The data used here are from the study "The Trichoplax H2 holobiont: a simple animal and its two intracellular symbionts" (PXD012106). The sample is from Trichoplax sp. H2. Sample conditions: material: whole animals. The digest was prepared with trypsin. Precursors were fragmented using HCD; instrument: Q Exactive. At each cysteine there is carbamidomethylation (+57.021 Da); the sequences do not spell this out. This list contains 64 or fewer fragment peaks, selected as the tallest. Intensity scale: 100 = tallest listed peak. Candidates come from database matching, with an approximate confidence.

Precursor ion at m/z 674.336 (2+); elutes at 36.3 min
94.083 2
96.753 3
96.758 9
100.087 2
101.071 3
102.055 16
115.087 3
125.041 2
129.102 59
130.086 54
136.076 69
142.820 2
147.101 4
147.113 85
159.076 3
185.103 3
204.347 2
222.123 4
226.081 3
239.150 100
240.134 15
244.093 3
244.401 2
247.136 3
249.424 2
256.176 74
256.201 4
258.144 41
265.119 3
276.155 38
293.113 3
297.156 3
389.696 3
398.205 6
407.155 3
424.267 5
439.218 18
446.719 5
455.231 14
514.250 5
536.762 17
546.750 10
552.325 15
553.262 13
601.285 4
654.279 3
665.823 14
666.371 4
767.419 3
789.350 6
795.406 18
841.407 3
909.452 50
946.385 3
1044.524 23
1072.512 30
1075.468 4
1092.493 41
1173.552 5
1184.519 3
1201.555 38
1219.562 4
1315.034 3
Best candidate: VRPAQNENYEK
Confidence: 99%
Competing matches: none found
Chemical formula: C57H90N18O20
Matched intensity: 90%
Bonds covered: 8 of 10
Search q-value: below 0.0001
Protein match: FERM domain-containing protein (TRIADDRAFT_64069, B3S275)
Protein positions: 213-223
Annotation: 239.15: b2-NH3+, 147.11: y1+, 256.18: b2+, 136.08: Imm-Y, 129.10: y1-H2O+, 130.09: y1-NH3+, 909.45: b8+, 1092.49: y9+, 258.14: y2-H2O+, 276.16: y2+, 1201.56: b10+, 1072.51: b9+, 1044.52: a9+, 795.41: b7+, 439.22: y3+, 536.76: b9++, 102.06: Imm-E, 552.33: b5+, 455.23: b8++, 665.82: precursor-NH3++, 553.26: y4+, 546.75: y9++, 398.21: b7++, 424.27: b4+, 446.72: b8-NH3++, 666.37: b6+, 1075.47: y9-NH3+, 601.29: b10++, 654.28: int. PAQNEN, 767.42: a7+, 293.11: int. YE, 244.09: int. NE, 389.70: b7-NH3++, 407.16: int. ENY, 101.07: Imm-Q, 265.12: int. YE-CO, 226.08: int. NE-H2O, 297.16: int. PAQ